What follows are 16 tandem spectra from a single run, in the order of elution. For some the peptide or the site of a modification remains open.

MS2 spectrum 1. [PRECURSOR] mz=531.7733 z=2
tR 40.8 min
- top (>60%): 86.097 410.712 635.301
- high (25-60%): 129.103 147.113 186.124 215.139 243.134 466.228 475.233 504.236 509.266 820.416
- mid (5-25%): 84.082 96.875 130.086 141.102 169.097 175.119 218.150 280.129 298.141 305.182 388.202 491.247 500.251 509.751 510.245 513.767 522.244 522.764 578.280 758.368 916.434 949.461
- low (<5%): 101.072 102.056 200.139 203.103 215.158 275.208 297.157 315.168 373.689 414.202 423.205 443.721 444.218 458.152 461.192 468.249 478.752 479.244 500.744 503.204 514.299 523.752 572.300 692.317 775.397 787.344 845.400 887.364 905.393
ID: IEK[Carbamidomethyl]GSGESAK
Certainty: 0.75
Also possible: something else - 0.25
Labelled peaks: 147.113 y1 | 218.150 y2 | 305.182 y3 | 491.247 y5 | 578.280 y6 | 635.301 y7 | 820.416 y8 | 410.712 y8^2+ | 949.461 y9 | 475.233 y9^2+ | 243.134 b2 | 572.300 b5 | 315.168 b6^2+ | 758.368 b7 | 845.400 b8 | 423.205 b8^2+ | 916.434 b9 | 129.103 y1-18 | 130.086 y1-17 | 200.139 y2-18 | 466.228 y9-18^2+ | 468.249 b4-17 | 414.202 b8-18^2+ | 215.139 a2 | 84.082 immonium K-17 | 86.097 immonium L/I | 102.056 immonium E

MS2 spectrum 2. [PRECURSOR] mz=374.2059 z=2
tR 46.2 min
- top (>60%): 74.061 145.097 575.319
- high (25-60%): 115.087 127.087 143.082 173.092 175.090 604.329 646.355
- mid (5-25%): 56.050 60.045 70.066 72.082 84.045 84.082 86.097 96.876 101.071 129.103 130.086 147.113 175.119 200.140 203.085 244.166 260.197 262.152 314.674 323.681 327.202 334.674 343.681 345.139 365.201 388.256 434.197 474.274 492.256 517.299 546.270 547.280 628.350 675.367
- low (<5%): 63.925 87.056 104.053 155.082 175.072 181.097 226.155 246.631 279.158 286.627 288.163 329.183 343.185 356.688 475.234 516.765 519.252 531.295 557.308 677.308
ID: AASEGALK at M+1
Certainty: 0.90
Monoisotopic mass: 745.3970 Da
Labelled peaks: 147.113 y1 | 260.197 y2 | 388.256 y4 | 517.299 y5 | 604.329 y6 | 675.367 y7 | 143.082 b2 | 129.103 y1-18 | 130.086 y1-17 | 329.183 y7-18^2+ | 115.087 a2 | 345.139 internal-ASEG | 60.045 immonium S | 84.045 immonium E-18 | 84.082 immonium K-17 | 86.097 immonium L/I

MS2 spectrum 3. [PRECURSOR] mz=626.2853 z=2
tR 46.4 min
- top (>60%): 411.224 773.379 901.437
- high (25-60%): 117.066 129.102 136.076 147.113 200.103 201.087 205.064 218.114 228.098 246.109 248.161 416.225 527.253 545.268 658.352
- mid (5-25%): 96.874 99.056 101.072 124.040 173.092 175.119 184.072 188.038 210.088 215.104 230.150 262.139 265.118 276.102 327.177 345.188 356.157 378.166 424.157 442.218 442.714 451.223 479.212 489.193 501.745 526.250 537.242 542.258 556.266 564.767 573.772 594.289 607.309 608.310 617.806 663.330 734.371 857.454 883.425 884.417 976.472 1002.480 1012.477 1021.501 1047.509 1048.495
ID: GM[Oxidation]ANQANSSIDK
Certainty: 0.80
Also possible: something else - 0.20
Labelled peaks: 147.113 y1 | 262.139 y2 | 663.330 y6 | 734.371 y7 | 976.472 y9 | 1047.509 y10 | 205.064 b2 | 276.102 b3 | 129.102 y1-18 | 594.289 parent-64^2+ | 101.072 immonium Q

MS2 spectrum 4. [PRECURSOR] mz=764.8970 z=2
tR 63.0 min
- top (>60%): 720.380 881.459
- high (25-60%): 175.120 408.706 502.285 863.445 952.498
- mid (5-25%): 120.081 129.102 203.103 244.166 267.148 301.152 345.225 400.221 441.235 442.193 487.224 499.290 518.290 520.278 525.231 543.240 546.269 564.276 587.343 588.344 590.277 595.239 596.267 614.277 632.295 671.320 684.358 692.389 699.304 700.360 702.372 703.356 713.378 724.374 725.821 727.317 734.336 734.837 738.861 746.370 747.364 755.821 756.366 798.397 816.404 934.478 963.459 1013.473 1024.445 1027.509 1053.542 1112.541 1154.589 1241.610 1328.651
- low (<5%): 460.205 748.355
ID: ATGAVVVDQAN[Deamidated]GNRR
Certainty: 0.75
Also possible: something else - 0.25
Labelled peaks: 175.120 y1 | 502.285 y4 | 816.404 y7 | 408.706 y7^2+ | 301.152 b4 | 400.221 b5 | 499.290 b6 | 713.378 b8 | 1027.509 b11 | 671.320 y6-17 | 1013.473 y9-17 | 1112.541 y10-17 | 720.380 y14-18^2+

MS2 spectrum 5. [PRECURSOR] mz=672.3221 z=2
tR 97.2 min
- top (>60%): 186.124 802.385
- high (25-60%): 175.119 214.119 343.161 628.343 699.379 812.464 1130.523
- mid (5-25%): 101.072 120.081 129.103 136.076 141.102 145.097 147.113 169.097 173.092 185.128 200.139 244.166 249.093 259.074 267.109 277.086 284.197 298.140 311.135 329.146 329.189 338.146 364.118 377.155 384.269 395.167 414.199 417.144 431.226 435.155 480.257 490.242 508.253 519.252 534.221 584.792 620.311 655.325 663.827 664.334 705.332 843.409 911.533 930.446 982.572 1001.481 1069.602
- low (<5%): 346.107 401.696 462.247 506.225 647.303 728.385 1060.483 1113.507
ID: [Carbamidomethyl]-GVEAQPWTQDR
Certainty: 0.70
Also possible: something else - 0.30
Labelled peaks: 175.119 y1 | 519.252 y4 | 705.332 y5 | 802.385 y6 | 401.696 y6^2+ | 930.446 y7 | 1001.481 y8 | 1130.523 y9 | 214.119 b2 | 343.161 b3 | 414.199 b4 | 1113.507 y9-17 | 186.124 a2 | 311.135 internal-EAQ-18 | 329.146 internal-EAQ | 101.072 immonium Q

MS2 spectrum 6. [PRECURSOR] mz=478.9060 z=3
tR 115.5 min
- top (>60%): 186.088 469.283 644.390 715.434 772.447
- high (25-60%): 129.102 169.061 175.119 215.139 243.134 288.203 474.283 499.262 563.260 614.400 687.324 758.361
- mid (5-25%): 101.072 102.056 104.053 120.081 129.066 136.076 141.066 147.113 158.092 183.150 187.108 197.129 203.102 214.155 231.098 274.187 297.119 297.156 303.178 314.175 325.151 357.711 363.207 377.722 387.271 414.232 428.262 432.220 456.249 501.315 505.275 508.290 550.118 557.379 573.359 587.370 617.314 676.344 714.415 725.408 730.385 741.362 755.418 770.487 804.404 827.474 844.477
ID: RLNDMGALMEQR at M+1
Certainty: 0.99
Monoisotopic mass: 1432.6915 Da
Labelled peaks: 175.119 y1 | 303.178 y2 | 432.220 y3 | 563.260 y4 | 676.344 y5 | 804.404 y7 | 499.262 b4 | 687.324 b6 | 758.361 b7 | 158.092 y1-17 | 101.072 immonium Q | 102.056 immonium E | 104.053 immonium M

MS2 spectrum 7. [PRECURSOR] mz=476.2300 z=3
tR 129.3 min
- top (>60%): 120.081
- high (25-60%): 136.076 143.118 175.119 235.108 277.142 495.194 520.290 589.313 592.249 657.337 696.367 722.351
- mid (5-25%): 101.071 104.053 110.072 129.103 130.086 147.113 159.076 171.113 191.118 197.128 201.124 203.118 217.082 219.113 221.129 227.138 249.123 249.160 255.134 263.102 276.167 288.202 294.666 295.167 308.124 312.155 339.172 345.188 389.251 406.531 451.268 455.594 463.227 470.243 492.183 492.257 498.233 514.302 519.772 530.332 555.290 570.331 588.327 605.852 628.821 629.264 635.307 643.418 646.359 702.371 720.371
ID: [Carbamidomethyl]-ANHDPISDMLTR
Certainty: 0.45
Also possible: ANH[Carbamidomethyl]DPISDMLTR - 0.20; something else - 0.35
Labelled peaks under the best match: 175.119 y1 | 276.167 y2 | 389.251 y3 | 520.290 y4 | 722.351 y6 | 495.194 b4 | 592.249 b5 | 101.071 a1 | 463.227 internal-HDPI | 104.053 immonium M | 110.072 immonium H

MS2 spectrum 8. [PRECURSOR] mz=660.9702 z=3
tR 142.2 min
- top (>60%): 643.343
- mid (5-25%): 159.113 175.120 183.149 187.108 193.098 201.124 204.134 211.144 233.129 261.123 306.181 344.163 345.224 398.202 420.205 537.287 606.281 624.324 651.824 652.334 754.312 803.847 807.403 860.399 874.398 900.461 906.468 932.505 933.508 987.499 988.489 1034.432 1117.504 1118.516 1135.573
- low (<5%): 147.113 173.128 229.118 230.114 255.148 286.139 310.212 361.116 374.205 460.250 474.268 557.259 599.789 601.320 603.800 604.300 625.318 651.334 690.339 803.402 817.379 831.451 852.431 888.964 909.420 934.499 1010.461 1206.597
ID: YPIVC[Carbamidomethyl]AELC[Carbamidomethyl]GPYHGGMR at M+1
Certainty: 0.99
Monoisotopic mass: 1978.8852 Da
Labelled peaks: 175.120 y1 | 420.205 y4 | 557.259 y5 | 817.379 y7 | 874.398 y8 | 1034.432 y9 | 754.312 y13^2+ | 803.847 y14^2+ | 860.399 y15^2+ | 606.281 y16^3+ | 261.123 b2 | 374.205 b3 | 233.129 a2

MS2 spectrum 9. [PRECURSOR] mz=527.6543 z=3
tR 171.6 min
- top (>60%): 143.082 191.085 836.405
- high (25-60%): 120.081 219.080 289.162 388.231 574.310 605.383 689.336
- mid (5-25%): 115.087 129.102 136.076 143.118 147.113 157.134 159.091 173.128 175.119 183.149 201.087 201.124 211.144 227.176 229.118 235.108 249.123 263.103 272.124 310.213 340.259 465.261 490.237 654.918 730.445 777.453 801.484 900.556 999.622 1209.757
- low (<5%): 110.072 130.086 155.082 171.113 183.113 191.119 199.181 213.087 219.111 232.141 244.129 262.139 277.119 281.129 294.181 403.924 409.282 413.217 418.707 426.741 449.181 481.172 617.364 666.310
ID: AAEVPIVVAINKIDK at M+1
Certainty: 0.99
Monoisotopic mass: 1578.9345 Da
Labelled peaks: 147.113 y1 | 262.139 y2 | 617.364 y5 | 730.445 y6 | 801.484 y7 | 900.556 y8 | 999.622 y9 | 1209.757 y11 | 605.383 y11^2+ | 654.918 y12^2+ | 143.082 b2 | 272.124 b3 | 129.102 y1-18 | 130.086 y1-17 | 115.087 a2 | 244.129 a3 | 310.213 internal-VPI | 409.282 internal-VPIV

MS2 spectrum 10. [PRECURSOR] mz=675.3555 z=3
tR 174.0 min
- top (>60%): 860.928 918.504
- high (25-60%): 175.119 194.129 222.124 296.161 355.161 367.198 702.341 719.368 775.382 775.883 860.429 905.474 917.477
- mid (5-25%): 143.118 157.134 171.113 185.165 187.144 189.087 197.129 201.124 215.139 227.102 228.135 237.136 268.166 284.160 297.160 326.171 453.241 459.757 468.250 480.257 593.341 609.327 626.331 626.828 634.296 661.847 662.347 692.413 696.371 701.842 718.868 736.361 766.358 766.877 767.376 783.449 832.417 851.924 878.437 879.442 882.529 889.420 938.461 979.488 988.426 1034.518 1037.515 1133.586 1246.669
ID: VHYAYPTGLTPEVLAAYR at M+3
Certainty: 0.90
Monoisotopic mass: 2020.0418 Da
Labelled peaks: 175.119 y1 | 480.257 y4 | 593.341 y5 | 692.413 y6 | 918.504 y8 | 459.757 y8^2+ | 237.136 b2 | 634.296 b5 | 889.420 b8

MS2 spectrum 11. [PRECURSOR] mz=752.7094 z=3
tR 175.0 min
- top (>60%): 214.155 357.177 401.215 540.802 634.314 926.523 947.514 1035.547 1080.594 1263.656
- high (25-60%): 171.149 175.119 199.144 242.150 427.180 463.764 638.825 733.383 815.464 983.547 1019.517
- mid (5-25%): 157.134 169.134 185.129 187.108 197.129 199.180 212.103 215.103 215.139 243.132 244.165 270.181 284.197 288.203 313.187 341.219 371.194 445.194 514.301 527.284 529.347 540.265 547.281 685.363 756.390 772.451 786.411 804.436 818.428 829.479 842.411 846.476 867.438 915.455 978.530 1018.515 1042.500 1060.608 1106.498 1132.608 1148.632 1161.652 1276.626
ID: VVAAATDGAC[Carbamidomethyl]SGNPGPGGWGALLR at M+2
Certainty: 0.98
Monoisotopic mass: 2253.0960 Da
Labelled peaks: 175.119 y1 | 288.203 y2 | 529.347 y5 | 772.451 y7 | 926.523 y9 | 463.764 y9^2+ | 983.547 y10 | 1080.594 y11 | 540.802 y11^2+ | 199.144 b2 | 270.181 b3 | 341.219 b4 | 756.390 b9 | 171.149 a2 | 212.103 internal-GPG | 242.150 internal-VAA | 313.187 internal-VAAA

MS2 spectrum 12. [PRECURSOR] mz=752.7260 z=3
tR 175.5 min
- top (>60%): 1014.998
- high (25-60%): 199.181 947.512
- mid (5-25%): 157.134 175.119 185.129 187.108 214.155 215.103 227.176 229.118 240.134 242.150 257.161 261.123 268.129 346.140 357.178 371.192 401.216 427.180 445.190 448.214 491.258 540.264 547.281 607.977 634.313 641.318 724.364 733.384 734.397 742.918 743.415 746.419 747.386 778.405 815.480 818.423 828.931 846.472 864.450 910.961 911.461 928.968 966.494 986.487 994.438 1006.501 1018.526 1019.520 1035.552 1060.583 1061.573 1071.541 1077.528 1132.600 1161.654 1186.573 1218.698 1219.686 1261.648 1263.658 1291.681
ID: LLGDEATEELLEGGTPEGLRR at M+1
Certainty: 0.90
Monoisotopic mass: 2254.1441 Da
Labelled peaks: 175.119 y1 | 778.405 y14^2+ | 828.931 y15^2+ | 864.450 y16^2+ | 928.968 y17^2+ | 986.487 y18^2+ | 1014.998 y19^2+ | 227.176 b2 | 199.181 a2 | 357.178 internal-LEGG

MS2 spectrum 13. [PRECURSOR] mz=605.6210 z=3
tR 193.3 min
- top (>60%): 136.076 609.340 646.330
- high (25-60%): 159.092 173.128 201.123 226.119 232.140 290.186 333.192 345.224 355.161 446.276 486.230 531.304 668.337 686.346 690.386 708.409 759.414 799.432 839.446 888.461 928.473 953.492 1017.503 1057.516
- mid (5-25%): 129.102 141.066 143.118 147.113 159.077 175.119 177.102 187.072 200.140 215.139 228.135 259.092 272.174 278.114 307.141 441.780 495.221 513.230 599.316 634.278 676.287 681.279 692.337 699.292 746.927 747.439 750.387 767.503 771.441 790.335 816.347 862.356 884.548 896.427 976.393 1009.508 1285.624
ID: ADPQESAYNMVYLWK
Certainty: 0.99
Monoisotopic mass: 1813.8345 Da | Precursor error: +3.7 ppm
Labelled peaks: 147.113 y1 | 333.192 y2 | 446.276 y3 | 609.340 y4 | 708.409 y5 | 839.446 y6 | 953.492 y7 | 187.072 b2 | 699.292 b7 | 862.356 b8 | 976.393 b9 | 129.102 y1-18 | 681.279 b7-18 | 159.077 a2 | 355.161 internal-PQE | 513.230 internal-PQESA | 136.076 immonium Y | 159.092 immonium W

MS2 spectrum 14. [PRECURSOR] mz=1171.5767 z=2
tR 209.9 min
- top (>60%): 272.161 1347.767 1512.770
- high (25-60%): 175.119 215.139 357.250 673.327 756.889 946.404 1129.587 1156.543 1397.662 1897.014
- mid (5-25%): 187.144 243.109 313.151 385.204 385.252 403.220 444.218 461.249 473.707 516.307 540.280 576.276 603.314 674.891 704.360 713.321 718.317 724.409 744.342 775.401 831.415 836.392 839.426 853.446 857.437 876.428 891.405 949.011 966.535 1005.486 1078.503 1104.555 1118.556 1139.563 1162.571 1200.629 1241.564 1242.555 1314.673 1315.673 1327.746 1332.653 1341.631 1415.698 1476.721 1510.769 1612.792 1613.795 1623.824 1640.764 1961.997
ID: none found

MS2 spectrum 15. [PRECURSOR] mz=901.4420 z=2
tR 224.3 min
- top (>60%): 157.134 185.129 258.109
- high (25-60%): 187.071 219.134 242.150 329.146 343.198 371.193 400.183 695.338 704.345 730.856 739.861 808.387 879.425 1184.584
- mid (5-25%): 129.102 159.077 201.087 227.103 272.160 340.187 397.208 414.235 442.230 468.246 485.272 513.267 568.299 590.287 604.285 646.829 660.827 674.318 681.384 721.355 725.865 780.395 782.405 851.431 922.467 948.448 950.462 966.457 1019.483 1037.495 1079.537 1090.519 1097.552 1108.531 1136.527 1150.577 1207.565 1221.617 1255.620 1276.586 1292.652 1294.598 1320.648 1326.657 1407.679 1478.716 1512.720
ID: unassigned

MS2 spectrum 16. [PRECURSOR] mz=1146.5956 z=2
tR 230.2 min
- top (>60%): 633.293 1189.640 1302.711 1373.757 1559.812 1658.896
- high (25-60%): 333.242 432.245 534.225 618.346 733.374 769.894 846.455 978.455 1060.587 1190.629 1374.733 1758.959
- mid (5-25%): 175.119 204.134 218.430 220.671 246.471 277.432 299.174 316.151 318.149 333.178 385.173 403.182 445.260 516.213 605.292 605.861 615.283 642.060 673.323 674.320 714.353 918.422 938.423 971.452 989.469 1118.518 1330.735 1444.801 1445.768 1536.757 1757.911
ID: TDVSMVVDAAIETIIDSVVEGK at M+1
Certainty: 0.99
Monoisotopic mass: 2290.1614 Da
Labelled peaks: 204.134 y2 | 333.178 y3 | 432.245 y4 | 618.346 y6 | 733.374 y7 | 846.455 y8 | 1060.587 y10 | 1189.640 y11 | 1302.711 y12 | 1373.757 y13 | 1444.801 y14 | 1559.812 y15 | 1658.896 y16 | 316.151 b3 | 403.182 b4 | 534.225 b5 | 633.293 b6 | 918.422 b9 | 989.469 b10 | 385.173 b4-18 | 516.213 b5-18 | 615.283 b6-18 | 714.353 b7-18 | 971.452 b10-18 | 318.149 internal-VSM

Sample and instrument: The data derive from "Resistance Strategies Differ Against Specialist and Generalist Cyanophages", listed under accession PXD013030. Recorded for this sample: organism: Synechococcus; treatment: cyanophage infection. The proteins underwent trypsin digestion. MS instrument: Q Exactive | fragmentation: HCD.